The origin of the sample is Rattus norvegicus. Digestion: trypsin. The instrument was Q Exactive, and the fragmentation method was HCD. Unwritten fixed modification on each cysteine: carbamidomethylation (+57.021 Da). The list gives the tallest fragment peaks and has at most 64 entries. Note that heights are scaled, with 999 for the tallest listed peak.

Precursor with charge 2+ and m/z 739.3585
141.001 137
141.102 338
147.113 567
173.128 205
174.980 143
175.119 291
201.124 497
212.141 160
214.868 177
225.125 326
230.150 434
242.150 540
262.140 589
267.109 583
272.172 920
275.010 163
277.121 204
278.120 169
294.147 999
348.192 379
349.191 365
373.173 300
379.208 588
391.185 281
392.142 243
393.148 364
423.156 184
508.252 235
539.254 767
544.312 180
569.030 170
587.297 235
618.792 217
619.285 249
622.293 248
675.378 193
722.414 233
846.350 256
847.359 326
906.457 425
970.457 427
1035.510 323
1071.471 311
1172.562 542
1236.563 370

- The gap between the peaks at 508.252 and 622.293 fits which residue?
  The residue matching the gap of 114.041 is asparagine (N), residue mass 114.043.

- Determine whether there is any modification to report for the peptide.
  Yes. To be listed: oxidation on M11.

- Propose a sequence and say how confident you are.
    LQHENTFSNIM(ox)K: 0.99

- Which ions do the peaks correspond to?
  294.147 [y2], 379.208 [b3], 147.113 [y1], 1172.562 [y10-CH4SO], 242.150 [b2], 230.150 [y2-CH4SO], 970.457 [y8], 1236.563 [y10], 225.125 [b2-NH3], 1035.510 [y9-CH4SO], 1071.471 [b9], 622.293 [b5], 508.252 [b4], 618.792 [y10 2+], 277.121 [y2-NH3], 544.312 [y5-CH4SO]

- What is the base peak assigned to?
  m/z 294.147 is identified as y2, representing the last 2 residues (MK), charge 1+.

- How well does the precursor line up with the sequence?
  The error is -0.5 ppm relative to the theoretical m/z of 739.3588.